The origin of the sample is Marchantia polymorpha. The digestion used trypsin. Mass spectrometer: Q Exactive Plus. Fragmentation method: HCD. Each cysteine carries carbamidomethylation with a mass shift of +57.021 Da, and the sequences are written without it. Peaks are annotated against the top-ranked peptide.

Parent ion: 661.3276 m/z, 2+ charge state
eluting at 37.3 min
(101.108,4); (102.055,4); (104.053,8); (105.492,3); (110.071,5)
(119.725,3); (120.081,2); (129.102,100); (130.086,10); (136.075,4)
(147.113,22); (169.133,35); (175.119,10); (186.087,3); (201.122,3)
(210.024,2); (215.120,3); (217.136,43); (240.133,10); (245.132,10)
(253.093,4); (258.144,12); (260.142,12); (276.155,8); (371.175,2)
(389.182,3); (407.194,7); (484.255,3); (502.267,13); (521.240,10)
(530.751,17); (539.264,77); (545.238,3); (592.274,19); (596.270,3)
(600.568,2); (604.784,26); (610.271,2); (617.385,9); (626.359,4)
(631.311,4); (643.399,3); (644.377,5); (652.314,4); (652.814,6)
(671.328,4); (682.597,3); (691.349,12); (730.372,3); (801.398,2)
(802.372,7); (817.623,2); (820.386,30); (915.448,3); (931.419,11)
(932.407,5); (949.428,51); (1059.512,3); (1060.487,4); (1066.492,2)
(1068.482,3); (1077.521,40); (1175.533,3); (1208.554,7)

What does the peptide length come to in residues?
The peptide has 11 residues.

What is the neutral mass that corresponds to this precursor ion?
The neutral mass is 1320.641 Da, from (m/z − 1.00728) × 2.

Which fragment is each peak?
129.102  y_1-18
539.264  y_9(2+)
949.428  y_8
217.136  a_2
1077.521  y_9
820.386  y_7
604.784  y_10(2+)
147.113  y_1
592.274  y_5
530.751  y_9-17(2+)
502.267  b_4
258.144  y_2-18
260.142  MK internal
691.349  y_6
931.419  y_8-18
245.132  b_2
130.086  y_1-17
521.240  y_4
276.155  y_2
104.053  imm M
407.194  y_3
802.372  y_7-18
1208.554  y_10
652.814  precursor-17(2+)
932.407  y_8-17
102.055  imm E
631.311  b_5
1060.487  y_9-17
101.108  imm K
730.372  b_6
389.182  y_3-18
186.087  AN internal
1175.533  b_10
1059.512  y_9-18
596.270  y_10-17(2+)
484.255  b_4-18

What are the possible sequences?
  LMKEEVANMEK, probability 99%

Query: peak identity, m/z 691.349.
The peak at m/z 691.349 comes from y_6, that is, the last 6 residues (VANMEK), charge 1+.

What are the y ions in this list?
y1, y2, y3, y4, y5, y6, y7, y8, y9 and y10.